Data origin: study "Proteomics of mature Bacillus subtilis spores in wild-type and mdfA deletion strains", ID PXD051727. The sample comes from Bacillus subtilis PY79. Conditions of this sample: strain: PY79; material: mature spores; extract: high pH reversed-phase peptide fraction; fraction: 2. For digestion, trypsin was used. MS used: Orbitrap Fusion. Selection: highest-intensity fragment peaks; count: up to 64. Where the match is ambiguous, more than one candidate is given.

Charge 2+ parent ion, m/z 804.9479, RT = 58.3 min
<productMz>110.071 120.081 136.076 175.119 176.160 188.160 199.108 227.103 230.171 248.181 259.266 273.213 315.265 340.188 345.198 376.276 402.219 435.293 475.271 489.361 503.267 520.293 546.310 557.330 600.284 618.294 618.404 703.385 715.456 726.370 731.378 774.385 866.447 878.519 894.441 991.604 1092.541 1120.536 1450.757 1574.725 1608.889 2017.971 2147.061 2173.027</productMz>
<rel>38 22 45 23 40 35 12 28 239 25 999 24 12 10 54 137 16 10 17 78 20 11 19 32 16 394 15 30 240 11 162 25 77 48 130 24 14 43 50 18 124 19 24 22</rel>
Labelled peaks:
* 376.276 = y1+ +K[TMT6plex]
* 489.361 = y2+ +I
* 618.404 = y3+ +E
* 715.456 = y4+ +P
* 878.519 = y5+ +Y
* 991.604 = y6+ +L
* 345.198 = b1+ +[TMT6plex]-D
* 402.219 = b2+ +G
* 503.267 = b3+ +T
* 618.294 = b4+ +D
* 731.378 = b5+ +L
* 894.441 = b6+ +Y
* 1120.536 = b8+ +PE
* 600.284 = b4-H2O+
* 475.271 = a3+
* 703.385 = a5+
* 866.447 = a6+
* 1092.541 = a8+
* 1608.889 = p+
* 199.108 = int(PE-CO)
* 227.103 = int(PE)
* 340.188 = int(PEI)
* 136.076 = imm. Y
* 230.171 = whole tag
Rank 1: [TMT6plex]-DGTDLYPEIK[TMT6plex] [very strong]
Modified residues: a TMT 6/10/11-plex tag on the N-terminus and a TMT 6/10/11-plex tag on K10 | Chemical formula: C67[13C]8H119N13[15N]2O23 | Calculated monoisotopic mass: 1607.8812 Da | Mass error: +0.0 ppm | Bonds covered: 9 of 9 | Protein's organism: Bacillus subtilis | Precursor neutral mass: 1607.881 Da | Order not shown by the fragments: none